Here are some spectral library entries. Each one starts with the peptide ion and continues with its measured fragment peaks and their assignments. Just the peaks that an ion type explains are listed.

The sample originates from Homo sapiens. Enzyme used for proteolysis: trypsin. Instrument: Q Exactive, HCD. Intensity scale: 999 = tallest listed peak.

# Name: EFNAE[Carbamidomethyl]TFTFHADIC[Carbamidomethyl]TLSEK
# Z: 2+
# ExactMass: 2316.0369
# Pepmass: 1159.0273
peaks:
<110.0717, 150> = imm(H);<120.0809, 290> = imm(F);<129.1025, 387> = y(1)-H2O+;<130.0864, 268> = y(1)-NH3+
<147.1128, 427> = y(1)+;<186.0884, 131> = int(NA);<249.1234, 484> = a(2)+;<258.1089, 137> = int(AE[Carbamidomethyl])
<258.1449, 305> = y(2)-H2O+;<259.1079, 323> = b(2)-H2O+;<262.1187, 148> = int(FN);<276.1561, 228> = y(2)+
<277.1183, 330> = b(2)+;<333.1559, 133> = int(FNA);<363.1878, 938> = y(3)+;<372.1517, 234> = int(NAE[Carbamidomethyl])
<373.1509, 999> = b(3)-H2O+;<391.1617, 498> = b(3)+;<434.2037, 90> = a(4)+;<444.1881, 510> = b(4)-H2O+
<462.1990, 358> = b(4)+;<476.2719, 310> = y(4)+;<577.3190, 310> = y(5)+;<630.2516, 168> = b(5)-H2O+
<631.2386, 109> = b(5)-NH3+;<648.2628, 168> = b(5)+;<731.2997, 148> = b(6)-H2O+;<737.3494, 492> = y(6)+
<749.3124, 109> = b(6)+;<835.4026, 91> = y(14)++;<850.4366, 420> = y(7)+;<963.9462, 128> = y(16)++
<965.4604, 335> = y(8)+;<1020.9791, 118> = y(17)++;<1021.4717, 184> = y(17)++ M+1;<1036.4984, 513> = y(9)+
<1150.0221, 162> = p-H2O++;<1150.5194, 326> = p-NH3++;<1173.5583, 590> = y(10)+;<1281.5542, 91> = b(10)+
<1320.6263, 301> = y(11)+;<1421.6774, 308> = y(12)+;<1467.6244, 103> = b(12)+;<1568.7487, 163> = y(13)+
<1569.7428, 199> = y(13)+ M+1;<1669.7974, 221> = y(14)+
Match confidence: 90%